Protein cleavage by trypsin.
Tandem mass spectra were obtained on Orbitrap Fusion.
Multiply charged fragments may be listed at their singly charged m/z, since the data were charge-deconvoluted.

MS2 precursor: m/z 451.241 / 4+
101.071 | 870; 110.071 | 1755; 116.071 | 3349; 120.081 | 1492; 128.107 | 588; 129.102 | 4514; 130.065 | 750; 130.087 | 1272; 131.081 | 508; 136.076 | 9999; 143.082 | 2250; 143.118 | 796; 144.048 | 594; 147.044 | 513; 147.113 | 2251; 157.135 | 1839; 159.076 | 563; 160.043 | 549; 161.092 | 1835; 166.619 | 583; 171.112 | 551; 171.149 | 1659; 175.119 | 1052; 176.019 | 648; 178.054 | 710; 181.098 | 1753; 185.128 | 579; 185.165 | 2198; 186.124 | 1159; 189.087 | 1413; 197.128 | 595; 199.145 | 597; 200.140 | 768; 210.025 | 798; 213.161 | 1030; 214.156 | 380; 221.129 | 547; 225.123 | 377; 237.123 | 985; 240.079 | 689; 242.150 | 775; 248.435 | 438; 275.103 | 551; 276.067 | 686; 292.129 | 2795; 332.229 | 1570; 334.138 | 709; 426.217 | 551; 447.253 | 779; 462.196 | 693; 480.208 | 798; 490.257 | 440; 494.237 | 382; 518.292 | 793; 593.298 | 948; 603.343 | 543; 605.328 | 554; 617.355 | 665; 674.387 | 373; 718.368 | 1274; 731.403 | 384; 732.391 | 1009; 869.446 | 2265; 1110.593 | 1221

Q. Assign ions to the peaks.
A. 147.113 (y1 +K); 332.229 (y3 +GK); 166.619 (y3(2+)); 447.253 (y4 +D); 518.292 (y5 +A); 617.355 (y6 +V); 732.391 (y7 +D); 869.446 (y8 +H); 1110.593 (y10 +LQ); 605.328 (y11(2+) +V); 189.087 (b2 +ST); 480.208 (b4 +YQ); 593.298 (b5 +L); 129.102 (y1-18); 130.087 (y1-17); 426.217 (y8-18(2+)); 490.257 (y9-18(2+)); 334.138 (b3-18); 462.196 (b4-18); 161.092 (a2); 143.118 (internal-VA-28); 171.112 (internal-VA); 185.165 (internal-LV-28); 186.124 (internal-GK); 213.161 (internal-LV); 214.156 (internal-QL-28); 242.150 (internal-QL); 292.129 (internal-YQ); 494.237 (internal-LQHD); 101.071 (imm Q); 110.071 (imm H); 136.076 (imm Y)

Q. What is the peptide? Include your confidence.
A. STYQLVLQHDVADGKK
Estimated probability: 0.99

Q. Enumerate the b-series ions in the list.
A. b2, b4 and b5.

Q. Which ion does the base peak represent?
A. m/z 136.076 is assigned as imm Y, that is, the immonium ion of tyrosine.

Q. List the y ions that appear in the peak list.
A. y1, y3, y4, y5, y6, y7, y8, y10 and y11.

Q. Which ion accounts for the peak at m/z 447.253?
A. m/z 447.253 is y4: the last 4 residues (DGKK), charge 1+.